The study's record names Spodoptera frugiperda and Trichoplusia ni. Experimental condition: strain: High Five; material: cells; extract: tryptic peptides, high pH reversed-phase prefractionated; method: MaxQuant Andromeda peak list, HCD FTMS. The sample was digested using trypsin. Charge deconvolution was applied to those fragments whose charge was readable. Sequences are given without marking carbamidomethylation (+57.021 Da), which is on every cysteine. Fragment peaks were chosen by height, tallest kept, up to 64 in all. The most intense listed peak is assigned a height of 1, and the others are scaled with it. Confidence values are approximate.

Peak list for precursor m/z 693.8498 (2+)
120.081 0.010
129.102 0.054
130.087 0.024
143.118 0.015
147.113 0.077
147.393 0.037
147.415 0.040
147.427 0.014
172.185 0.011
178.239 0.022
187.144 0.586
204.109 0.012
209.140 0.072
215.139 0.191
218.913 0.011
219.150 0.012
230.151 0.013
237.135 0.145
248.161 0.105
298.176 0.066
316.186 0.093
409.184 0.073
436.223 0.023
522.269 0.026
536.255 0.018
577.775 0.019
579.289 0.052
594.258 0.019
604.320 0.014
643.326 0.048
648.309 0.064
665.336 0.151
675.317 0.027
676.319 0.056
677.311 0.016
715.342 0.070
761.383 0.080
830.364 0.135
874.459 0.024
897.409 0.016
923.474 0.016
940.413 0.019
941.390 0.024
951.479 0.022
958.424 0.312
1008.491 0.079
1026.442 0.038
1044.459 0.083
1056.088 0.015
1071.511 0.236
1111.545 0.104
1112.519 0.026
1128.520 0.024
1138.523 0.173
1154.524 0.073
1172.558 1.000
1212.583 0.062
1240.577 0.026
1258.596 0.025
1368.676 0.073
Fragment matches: 147.113 [y1 +K] | 248.161 [y2 +T] | 436.223 [y4 +GM] | 830.364 [y8] | 958.424 [y9 +Q] | 1071.511 [y10 +I] | 536.255 [y10++] | 1172.558 [y11 +T] | 643.326 [y12++ +I] | 215.139 [b2 +TI] | 316.186 [b3 +T] | 951.479 [b9] | 1008.491 [b10 +G] | 1240.577 [b12 +MT] | 129.102 [y1-H2O] | 130.087 [y1-NH3] | 230.151 [y2-H2O] | 940.413 [y9-H2O] | 941.390 [y9-NH3] | 577.775 [y11-H2O++] | 298.176 [b3-H2O] | 676.319 [b6-H2O] | 677.311 [b6-NH3] | 187.144 [a2] | 1212.583 [a12]
Interpretation: TITIQDSGIGMTK with a sodium ion in place of a proton (+21.982 Da); the site is not settled (0.90)
Protein match: Heat shock protein 75 kDa, mitochondrial (LOC113508241, A0A7E5X1F1)
Location: 146-158
Species: Trichoplusia ni
Precursor neutral mass: 1385.685 Da